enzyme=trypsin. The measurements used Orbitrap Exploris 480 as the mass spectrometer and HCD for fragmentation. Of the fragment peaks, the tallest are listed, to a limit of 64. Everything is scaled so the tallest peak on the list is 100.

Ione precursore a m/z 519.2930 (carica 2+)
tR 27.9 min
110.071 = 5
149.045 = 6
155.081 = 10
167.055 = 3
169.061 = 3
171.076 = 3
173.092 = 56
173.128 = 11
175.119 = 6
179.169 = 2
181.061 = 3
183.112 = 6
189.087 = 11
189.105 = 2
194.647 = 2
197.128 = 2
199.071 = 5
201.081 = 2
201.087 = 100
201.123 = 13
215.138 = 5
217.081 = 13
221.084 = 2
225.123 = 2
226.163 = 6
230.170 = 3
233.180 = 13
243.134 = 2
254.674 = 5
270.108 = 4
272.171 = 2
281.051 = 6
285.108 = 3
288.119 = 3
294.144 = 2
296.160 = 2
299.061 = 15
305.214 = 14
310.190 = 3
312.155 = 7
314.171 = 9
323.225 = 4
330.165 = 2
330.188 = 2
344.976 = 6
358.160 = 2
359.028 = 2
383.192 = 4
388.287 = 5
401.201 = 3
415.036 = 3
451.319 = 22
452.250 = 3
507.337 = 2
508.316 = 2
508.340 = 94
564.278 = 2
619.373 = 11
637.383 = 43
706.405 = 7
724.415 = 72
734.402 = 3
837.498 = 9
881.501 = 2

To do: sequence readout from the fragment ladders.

Precursor m/z 519.2930, charge 2+, neutral mass 1036.571 Da.

y series, C-terminal residue first, counted from water plus a proton (19.018):
y1 451.319: +432.301 = K(+304.21)
y2 508.340: +57.021 = G
y3 637.383: +129.043 = E
y4 724.415: +87.032 = S
y5 837.498: +113.083 = L/I
MH+ exceeds the last y ion by 200.08, corresponding to a gap that may be A + E (this step gives no order)

The b series goes from the N-terminus, and its starting value is a proton (1.007):
b2 201.087: +200.080 = a gap that may be A + E (this step gives no order)
b3 314.171: +113.084 = L/I
b4 401.201: +87.030 = S
Delta (MH+ - H2O - last b): 618.37 = a gap that may be K(+304.21) + W (this step gives no order)

Result: [200.080]LSEGK[TMTpro], incomplete where a mass is shown. Each L may be isoleucine.

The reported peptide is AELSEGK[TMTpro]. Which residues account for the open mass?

200.080 = AE (calculated 200.080)
The peptide's calculated mass is 1036.573 Da.

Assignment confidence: high
Peak assignments: b2 201.087; y2 508.340; y4 724.415; a2 173.092; y3 637.383; y1 451.319; intact tag 305.214; int. LS 201.123; int. SE 217.081; int. SE-CO 189.087; int. LS-CO 173.128; y3-H2O 619.373; y5 837.498; b3 314.171; y4-H2O 706.405; int. ELS-H2O 312.155; int. LS-H2O 183.112; int. SE-H2O 199.071; int. EL-CO 215.138; b4-H2O 383.192; b4 401.201; int. EL-H2O 225.123; int. EL 243.134; b3-H2O 296.160; int. ELS 330.165